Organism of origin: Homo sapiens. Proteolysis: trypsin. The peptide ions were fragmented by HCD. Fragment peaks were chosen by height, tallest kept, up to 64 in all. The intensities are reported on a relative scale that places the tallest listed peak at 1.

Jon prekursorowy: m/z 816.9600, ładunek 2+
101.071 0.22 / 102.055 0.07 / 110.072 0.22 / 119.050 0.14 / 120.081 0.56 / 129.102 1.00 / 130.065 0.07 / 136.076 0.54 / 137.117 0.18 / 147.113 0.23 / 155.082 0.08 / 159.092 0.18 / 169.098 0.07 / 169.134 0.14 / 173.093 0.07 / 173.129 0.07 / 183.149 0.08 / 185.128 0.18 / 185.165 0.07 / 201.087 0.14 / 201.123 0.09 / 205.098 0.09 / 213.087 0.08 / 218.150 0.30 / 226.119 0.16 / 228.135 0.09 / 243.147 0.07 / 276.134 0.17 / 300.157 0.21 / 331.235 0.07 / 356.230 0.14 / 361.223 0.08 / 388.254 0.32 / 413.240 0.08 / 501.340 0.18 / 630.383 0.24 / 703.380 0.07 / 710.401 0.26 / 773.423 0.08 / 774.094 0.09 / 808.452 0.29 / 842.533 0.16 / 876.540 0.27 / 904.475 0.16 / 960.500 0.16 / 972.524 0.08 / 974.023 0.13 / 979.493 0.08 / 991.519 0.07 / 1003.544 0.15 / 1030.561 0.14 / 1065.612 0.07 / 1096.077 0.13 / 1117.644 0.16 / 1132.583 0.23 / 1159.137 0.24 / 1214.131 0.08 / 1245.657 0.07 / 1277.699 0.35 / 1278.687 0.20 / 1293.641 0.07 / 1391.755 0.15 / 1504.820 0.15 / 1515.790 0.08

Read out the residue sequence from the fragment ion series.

Precursor m/z = 816.9600, charge = 2+, neutral mass = 1631.905 Da.

y-ion series, C-terminus onward, starting at 19.018 (water plus a proton):
y1 147.113: +128.095 = K
y2 218.150: +71.037 = A
y3 331.235: +113.085 = L/I
y4 388.254: +57.019 = G
y5 501.340: +113.086 = L/I
y6 630.383: +129.043 = E
y8 842.533: +212.150 = tentatively L/I + V, order unknown
y10 1117.644: +275.111 = tentatively F + Q, or K + M(+15.99), or M(+15.99) + Q, order unknown
y? 1504.820: +387.176 = unidentified residues
From the end of the y ladder to the whole peptide (MH+): 128.09 = K

The b-ion series, read from the N-terminus, with a start of 1.007 (one proton):
b2 243.147: +242.140 = tentatively E + L/I, or K + N, order unknown
b3 356.230: +113.083 = L/I
b? 904.475: +548.245 = unidentified residues
b? 1003.544: +99.069 = V
b? 1132.583: +129.039 = E
b? 1245.657: +113.074 = L/I

Across the two ladders, b 243.147 to the complement of y 1504.820: 114.05 = N
Across the two ladders, b 356.230 to the complement of y 1117.644: 160.05 = C(+57.02)
Across the two ladders, b 904.475 to the complement of y 842.533: 113.09 = L/I

These steps get as far as KNLC(cam)[275.111 Da]LVELGLAK, leaving the gaps open. L = Leu or Ile.

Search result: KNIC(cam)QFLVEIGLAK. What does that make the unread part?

QF accounts for the 275.111 gap (calc. 275.127).
Calculated mass 1631.907 Da; observed 1631.905 Da.

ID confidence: 99%
Fragment ions:
  101.071 imm. Q
  102.055 imm. E
  120.081 imm. F
  129.102 y1-H2O
  147.113 y1
  201.123 y2-NH3
  218.150 y2
  226.119 b2-NH3
  243.147 b2
  300.157 internal-EIG
  331.235 y3
  356.230 b3
  388.254 y4
  413.240 internal-EIGL
  501.340 y5
  630.383 y6
  808.452 prec-NH3++
  842.533 y8
  904.475 b7
  1003.544 b8
  1117.644 y10
  1132.583 b9
  1245.657 b10
  1277.699 y11
  1504.820 y13